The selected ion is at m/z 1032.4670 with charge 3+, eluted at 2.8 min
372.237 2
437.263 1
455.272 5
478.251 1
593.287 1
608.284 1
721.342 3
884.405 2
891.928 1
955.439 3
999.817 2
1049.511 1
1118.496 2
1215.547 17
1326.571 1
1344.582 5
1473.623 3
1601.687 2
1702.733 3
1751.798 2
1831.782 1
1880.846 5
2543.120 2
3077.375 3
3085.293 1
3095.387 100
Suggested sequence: RSKT[Phospho]PASLQSQETQEEPYAYQDETTK
Confidence: 0.80
Other candidates: RSKTPAS[Phospho]LQSQETQEEPYAYQDETTK, 0.10; RS[Phospho]KTPASLQSQETQEEPYAYQDETTK, 0.05
The site of the modification is ambiguous.
Neutral mass: 3094.379 Da
Identified fragments, assuming the first: [(372.237, "b3"), (455.272, "b4-H3PO4"), (478.251, "y4"), (593.287, "y5"), (608.284, "y10²⁺"), (721.342, "b6"), (884.405, "y7"), (891.928, "b16-H3PO4²⁺"), (955.439, "y8"), (999.817, "prec-H3PO4³⁺"), (1049.511, "b9"), (1118.496, "y9"), (1215.547, "y10"), (1326.571, "y11-H2O"), (1344.582, "y11"), (1473.623, "y12"), (1601.687, "y13"), (1702.733, "y14"), (1751.798, "b15"), (1831.782, "y15"), (1880.846, "b16"), (2543.120, "y22"), (3095.387, "prec")]

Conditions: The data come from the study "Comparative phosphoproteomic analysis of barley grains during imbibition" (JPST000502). Conditions of this sample: organism: Hordeum vulgare; strain: Golden Promise; material: embryo; extract: phosphopeptide enrichment (HAMMOC, titania). Peptides were generated by digestion with trypsin. MS instrument: TripleTOF 5600.